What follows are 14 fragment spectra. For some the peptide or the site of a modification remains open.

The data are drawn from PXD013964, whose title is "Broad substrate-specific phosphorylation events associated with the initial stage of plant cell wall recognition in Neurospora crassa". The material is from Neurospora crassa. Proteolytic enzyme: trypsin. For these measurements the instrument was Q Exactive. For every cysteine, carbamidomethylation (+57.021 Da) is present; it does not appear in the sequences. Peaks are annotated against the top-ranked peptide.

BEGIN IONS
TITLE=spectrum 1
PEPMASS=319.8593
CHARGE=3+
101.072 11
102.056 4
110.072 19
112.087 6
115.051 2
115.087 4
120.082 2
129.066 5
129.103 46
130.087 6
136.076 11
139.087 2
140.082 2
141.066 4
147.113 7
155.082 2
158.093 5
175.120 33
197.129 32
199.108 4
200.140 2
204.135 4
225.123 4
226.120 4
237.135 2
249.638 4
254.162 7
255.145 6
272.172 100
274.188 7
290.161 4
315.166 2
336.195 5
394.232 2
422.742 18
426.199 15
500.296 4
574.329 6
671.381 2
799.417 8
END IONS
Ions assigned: none made
Top candidate: none found

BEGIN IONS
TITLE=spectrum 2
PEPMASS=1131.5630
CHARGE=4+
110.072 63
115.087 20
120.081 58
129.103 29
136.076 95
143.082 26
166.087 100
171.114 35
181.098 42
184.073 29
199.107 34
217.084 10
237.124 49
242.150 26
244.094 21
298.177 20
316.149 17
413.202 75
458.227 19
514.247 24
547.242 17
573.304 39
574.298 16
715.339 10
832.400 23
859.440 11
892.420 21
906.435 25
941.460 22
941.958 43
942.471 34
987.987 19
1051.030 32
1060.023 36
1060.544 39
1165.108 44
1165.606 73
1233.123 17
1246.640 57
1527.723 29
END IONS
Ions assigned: none made
Top candidate: no peptide assigned

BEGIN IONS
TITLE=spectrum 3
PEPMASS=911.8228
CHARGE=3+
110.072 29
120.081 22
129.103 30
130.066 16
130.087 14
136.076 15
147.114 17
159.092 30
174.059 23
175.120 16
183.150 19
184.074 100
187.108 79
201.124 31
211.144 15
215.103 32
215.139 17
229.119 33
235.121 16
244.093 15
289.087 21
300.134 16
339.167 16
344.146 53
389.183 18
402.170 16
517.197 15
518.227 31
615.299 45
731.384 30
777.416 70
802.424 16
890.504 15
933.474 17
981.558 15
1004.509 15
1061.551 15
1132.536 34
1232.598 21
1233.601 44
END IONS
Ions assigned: none made
Top candidate: not identified

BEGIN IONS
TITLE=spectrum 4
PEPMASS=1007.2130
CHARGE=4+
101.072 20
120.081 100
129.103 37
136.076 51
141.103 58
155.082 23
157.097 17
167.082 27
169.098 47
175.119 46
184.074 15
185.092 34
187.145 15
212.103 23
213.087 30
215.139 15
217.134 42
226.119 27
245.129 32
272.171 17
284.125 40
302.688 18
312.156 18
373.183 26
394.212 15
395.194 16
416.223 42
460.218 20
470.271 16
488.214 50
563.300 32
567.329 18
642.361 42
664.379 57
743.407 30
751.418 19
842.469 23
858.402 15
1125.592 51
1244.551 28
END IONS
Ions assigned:
y(1) +R: 175.119
y(4) +PPT: 470.271
y(5) +P: 567.329
y(6) +P: 664.379
y(7) +S: 751.418
b(2) +SP: 185.092
b(2)-H2O: 167.082
a(2): 157.097
Imm-F: 120.081
Imm-Y: 136.076
Top candidate: SPSVNNLETFGATIPSY(ph)GMPSAPVTNGPNM(ox)FSPPPPTR
Conf.: 20%
Other candidates: S(ph)PSVNNLETFGATIPSYGMPSAPVTNGPNM(ox)FSPPPPTR 15%; SPS(ph)VNNLETFGATIPSYGMPSAPVTNGPNM(ox)FSPPPPTR 10%; SPS(ph)VNNLETFGATIPSYGM(ox)PSAPVTNGPNMFSPPPPTR 5%
Same sequence; the site is what is uncertain.

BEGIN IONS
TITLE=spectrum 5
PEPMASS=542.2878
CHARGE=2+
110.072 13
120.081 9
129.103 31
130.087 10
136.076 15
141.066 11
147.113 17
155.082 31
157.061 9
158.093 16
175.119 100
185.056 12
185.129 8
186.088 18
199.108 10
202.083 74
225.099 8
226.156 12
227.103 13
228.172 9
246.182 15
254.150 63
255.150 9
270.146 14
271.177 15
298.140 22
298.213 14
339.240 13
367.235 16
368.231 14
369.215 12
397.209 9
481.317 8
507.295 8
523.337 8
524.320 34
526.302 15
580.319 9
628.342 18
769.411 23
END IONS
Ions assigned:
y(1) +K: 147.113
y(2) +V: 246.182
y(7): 769.411
b(2) +SN: 202.083
y(1)-H2O: 129.103
y(1)-NH3: 130.087
y(2)-H2O: 228.172
b(2)-NH3: 185.056
b(3)-NH3: 298.140
int PEAV: 397.209
Top candidate: SNLPEPEAVK
Conf.: 80%

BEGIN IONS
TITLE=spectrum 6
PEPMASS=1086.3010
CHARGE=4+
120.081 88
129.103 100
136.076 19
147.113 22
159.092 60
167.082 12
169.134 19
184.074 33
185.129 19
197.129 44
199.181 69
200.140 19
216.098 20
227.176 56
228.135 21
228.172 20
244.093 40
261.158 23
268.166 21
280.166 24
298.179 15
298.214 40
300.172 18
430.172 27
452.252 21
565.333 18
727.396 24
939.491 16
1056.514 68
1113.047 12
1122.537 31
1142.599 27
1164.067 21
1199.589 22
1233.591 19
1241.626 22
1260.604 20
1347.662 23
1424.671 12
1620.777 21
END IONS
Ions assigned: none made
Top candidate: unknown

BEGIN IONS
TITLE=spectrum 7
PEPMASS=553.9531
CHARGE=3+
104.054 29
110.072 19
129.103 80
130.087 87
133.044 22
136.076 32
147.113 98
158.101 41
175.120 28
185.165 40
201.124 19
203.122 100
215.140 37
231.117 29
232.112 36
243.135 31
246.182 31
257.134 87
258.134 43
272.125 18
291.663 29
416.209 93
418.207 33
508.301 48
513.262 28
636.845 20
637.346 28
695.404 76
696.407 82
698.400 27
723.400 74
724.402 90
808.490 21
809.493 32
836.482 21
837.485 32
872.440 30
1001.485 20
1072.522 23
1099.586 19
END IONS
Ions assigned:
y(1) +K: 147.113
y(10): 1072.522
y(1)-H2O: 129.103
y(1)-NH3: 130.087
Imm-M: 104.054
Top candidate: VPFIMANAPEGWSLK
Conf.: 20%
Other candidates: QSLSPSPVTPRSTM(ox)R 10%
The evidence is split between these peptides.

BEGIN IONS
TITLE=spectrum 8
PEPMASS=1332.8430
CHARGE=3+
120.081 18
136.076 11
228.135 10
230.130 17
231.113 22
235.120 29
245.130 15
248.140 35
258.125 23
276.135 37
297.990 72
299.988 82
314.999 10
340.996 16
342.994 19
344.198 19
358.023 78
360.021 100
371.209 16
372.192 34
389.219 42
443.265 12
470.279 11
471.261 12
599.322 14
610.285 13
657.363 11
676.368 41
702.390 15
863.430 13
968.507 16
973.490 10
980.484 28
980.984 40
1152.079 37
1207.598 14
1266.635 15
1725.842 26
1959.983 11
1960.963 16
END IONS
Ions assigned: none made
Top candidate: not identified

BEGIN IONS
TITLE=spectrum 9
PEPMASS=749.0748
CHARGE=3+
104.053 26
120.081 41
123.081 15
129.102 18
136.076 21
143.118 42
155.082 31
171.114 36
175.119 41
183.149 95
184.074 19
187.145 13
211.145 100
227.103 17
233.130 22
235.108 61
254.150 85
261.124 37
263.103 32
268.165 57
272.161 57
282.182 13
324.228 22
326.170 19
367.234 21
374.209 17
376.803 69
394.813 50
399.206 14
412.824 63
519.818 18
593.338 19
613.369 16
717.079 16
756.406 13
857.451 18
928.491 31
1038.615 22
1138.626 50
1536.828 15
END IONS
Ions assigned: none made
Top candidate: no reliable match

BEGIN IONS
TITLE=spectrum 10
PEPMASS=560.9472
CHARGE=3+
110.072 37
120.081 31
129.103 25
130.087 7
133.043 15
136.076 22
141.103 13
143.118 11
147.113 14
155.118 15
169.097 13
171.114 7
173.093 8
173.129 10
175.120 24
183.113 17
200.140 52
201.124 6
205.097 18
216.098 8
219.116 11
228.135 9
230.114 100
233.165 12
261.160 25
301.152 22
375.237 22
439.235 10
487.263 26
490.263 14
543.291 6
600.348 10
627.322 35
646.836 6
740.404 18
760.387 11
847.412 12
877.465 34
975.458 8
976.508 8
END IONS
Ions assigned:
y(1) +R: 175.120
y(3) +VT: 375.237
y(4) +D: 490.263
y(5) +H: 627.322
y(6) +I: 740.404
y(7) +H: 877.465
y(7)++: 439.235
y(11)++: 646.836
b(2) +NL: 228.135
a(2): 200.140
Imm-H: 110.072
Imm-C(cam): 133.043
Top candidate: NLCTNTVHIHDVTR via the M+1 peak
Conf.: 90%

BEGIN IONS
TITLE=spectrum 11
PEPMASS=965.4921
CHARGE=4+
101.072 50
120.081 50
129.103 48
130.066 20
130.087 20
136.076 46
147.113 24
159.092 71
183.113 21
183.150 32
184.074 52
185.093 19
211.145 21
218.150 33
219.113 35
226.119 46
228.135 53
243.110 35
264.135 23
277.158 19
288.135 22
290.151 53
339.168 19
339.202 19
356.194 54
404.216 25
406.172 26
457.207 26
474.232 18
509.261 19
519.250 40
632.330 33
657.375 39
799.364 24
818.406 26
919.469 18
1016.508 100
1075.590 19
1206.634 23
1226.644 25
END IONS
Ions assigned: none made
Top candidate: no peptide assigned

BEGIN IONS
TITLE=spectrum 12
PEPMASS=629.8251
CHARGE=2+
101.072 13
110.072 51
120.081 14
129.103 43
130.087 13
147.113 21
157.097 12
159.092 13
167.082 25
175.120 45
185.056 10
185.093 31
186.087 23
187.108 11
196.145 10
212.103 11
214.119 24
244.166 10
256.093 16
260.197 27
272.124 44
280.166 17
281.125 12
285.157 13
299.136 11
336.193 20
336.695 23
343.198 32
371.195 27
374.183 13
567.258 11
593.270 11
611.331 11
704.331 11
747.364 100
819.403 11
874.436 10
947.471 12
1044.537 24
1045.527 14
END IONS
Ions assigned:
y(1) +R: 175.120
a(1): 101.072
Top candidate: QLIQDAQDTAR
Conf.: 30%
Other candidates: VNPSLPGSETTR via the M+1 peak 20%
The evidence is split between these peptides.

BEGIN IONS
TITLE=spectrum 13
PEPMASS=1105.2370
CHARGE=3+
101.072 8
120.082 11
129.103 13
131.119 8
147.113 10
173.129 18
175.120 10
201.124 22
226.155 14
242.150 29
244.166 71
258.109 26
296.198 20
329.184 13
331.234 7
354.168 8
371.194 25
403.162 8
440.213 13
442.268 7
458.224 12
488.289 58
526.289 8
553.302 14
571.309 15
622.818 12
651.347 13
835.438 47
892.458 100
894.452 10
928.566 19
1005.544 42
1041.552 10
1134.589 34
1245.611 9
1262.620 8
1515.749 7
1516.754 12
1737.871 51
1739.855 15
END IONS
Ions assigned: none made
Top candidate: unassigned

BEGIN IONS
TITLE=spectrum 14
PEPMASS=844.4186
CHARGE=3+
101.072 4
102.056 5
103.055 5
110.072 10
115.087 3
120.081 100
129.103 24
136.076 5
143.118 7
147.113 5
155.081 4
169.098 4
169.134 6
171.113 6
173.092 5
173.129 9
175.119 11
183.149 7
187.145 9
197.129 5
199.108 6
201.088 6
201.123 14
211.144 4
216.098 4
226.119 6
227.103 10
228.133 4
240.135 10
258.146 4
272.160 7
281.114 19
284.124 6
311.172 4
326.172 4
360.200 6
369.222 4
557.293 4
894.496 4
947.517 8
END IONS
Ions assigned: none made
Top candidate: no peptide assigned